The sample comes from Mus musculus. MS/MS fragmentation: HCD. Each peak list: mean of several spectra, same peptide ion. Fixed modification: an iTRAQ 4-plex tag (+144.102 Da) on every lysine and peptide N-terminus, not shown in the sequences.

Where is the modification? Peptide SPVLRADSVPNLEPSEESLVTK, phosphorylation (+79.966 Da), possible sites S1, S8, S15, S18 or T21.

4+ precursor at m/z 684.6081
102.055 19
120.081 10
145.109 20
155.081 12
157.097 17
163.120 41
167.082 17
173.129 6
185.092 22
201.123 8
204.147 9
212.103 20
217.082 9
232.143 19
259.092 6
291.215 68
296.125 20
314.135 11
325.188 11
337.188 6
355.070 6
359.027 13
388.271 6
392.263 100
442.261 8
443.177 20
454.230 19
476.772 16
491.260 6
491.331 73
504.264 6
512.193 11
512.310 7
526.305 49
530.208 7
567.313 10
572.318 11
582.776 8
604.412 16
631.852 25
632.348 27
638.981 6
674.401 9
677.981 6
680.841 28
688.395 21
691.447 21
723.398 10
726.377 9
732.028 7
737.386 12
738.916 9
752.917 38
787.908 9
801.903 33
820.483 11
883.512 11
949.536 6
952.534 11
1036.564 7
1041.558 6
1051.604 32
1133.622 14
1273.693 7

The modified site is S8, giving SPVLRADS(+79.97)VPNLEPSEESLVTK. Agreement with b1 at 232.143, b7^2+ at 442.261 and b7 at 883.512 is found for S8 but not for S1. b11^2+ at 680.841, b12^2+ at 737.386 and y9 at 1133.622 can be explained by S8 but not by S15. The assignment to S8 agrees with b11^2+ at 680.841, y5 at 691.447 and y9 at 1133.622, while the assignment to S18 does not.

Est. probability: 0.98
Peaks accounted for: 392.263 y2, 491.331 y3, 291.215 y1, 526.305 b9-H3PO4^2+, 752.917 b13-H3PO4^2+, 801.903 b13^2+, 1051.604 b9-H3PO4, 680.841 b11^2+, 185.092 int(PS), 691.447 y5, 145.109 intact tag, 296.125 int(EPS-H2O), 443.177 int(EPSE), 212.103 int(PN), 102.055 imm E, 232.143 b1, 454.230 int(PNLE), 167.082 int(PS-H2O), 157.097 int(PS-CO), 604.412 y4, 476.772 b8-H3PO4^2+, 1133.622 y9, 737.386 b12^2+, 314.135 int(EPS), 325.188 int(PNL), 820.483 y6, 883.512 b7, 952.534 b8-H3PO4, 567.313 y9^2+, 217.082 int(SE), 204.147 a1, 442.261 b7^2+, 201.123 int(SL), 530.208 int(PSEES), 1036.564 y8, 259.092 int(EE), 173.129 int(SL-CO), 949.536 y7